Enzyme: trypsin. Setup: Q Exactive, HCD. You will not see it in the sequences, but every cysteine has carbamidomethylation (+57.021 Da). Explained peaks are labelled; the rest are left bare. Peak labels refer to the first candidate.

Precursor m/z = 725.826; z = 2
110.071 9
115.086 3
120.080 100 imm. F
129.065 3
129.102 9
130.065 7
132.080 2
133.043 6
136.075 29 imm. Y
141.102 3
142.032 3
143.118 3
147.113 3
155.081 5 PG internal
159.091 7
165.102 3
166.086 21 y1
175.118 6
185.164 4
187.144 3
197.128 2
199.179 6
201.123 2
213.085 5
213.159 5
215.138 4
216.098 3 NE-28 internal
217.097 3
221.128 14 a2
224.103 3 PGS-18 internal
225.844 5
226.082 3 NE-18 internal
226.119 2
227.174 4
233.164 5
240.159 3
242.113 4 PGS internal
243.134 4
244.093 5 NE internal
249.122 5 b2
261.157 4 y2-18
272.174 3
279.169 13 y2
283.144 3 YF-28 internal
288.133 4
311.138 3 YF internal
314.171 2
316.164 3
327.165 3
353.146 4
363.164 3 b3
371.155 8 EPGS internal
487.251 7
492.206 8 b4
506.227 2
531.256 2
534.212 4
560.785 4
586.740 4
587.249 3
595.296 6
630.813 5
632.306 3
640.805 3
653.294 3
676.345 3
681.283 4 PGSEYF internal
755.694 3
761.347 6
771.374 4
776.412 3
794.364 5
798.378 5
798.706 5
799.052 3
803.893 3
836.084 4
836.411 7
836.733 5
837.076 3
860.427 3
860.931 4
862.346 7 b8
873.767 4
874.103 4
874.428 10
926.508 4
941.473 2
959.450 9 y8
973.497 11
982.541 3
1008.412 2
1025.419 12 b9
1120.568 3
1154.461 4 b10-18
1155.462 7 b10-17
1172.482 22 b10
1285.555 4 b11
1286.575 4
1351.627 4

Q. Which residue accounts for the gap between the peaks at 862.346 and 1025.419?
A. The observed gap, 163.073, agrees with the residue mass of tyrosine (Y), 163.063.

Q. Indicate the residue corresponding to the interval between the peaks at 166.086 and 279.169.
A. The interval measures 113.083 and matches leucine or isoleucine (L/I), residue mass 113.084.

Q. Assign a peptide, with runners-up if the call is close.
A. TFNEPGSEYFIF 99%

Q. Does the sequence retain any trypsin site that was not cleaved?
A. No site was missed.

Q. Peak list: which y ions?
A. y1, y2 and y8.

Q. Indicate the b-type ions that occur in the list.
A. b2, b3, b4, b8, b9, b10 and b11.

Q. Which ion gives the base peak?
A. The ion imm. F accounts for m/z 120.080: the immonium ion of phenylalanine.